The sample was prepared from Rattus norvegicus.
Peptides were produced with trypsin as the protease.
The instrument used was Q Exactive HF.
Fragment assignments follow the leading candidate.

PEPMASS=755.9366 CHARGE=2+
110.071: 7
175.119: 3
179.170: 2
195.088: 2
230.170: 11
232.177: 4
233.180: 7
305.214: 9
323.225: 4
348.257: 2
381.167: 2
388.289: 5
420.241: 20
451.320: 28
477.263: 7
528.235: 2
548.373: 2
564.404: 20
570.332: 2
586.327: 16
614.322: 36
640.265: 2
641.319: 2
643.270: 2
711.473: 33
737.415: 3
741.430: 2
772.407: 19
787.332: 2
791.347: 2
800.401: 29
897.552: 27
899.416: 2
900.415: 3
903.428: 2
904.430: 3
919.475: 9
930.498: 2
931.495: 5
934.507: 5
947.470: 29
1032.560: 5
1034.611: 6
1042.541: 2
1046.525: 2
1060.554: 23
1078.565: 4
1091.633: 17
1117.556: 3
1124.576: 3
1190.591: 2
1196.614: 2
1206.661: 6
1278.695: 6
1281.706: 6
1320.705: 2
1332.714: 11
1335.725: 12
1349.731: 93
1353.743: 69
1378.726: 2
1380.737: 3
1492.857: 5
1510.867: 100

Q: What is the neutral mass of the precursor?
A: M = (m/z − 1.00728) × 2 = 1509.859 Da.

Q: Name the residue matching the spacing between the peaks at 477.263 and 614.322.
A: Subtraction gives 137.059, which matches the residue mass of histidine (H) (137.059).

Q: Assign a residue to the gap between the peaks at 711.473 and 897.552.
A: It works out to 186.079, which fits tryptophan (W) (residue mass 186.079).

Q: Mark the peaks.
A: imm(H) 110.071; tag ion 305.214; int GHW 381.167; b1 420.241; y1 451.320; b2 477.263; int GHWF 528.235; y2 564.404; a3 586.327; b3 614.322; y3 711.473; a4 772.407; b4 800.401; y4 897.552; a5 919.475; b5 947.470; a6 1032.560; y5 1034.611; b6-H2O 1042.541; b6 1060.554; y6 1091.633; prec 1510.867

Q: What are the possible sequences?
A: {"(tmtpro)-DGHWFLK(tmtpro)": "99%"}

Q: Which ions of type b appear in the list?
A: b1, b2, b3, b4, b5 and b6.

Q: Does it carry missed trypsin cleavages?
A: There are none.

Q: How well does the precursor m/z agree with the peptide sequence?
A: -0.2 ppm, based on a calculated m/z of 755.9367.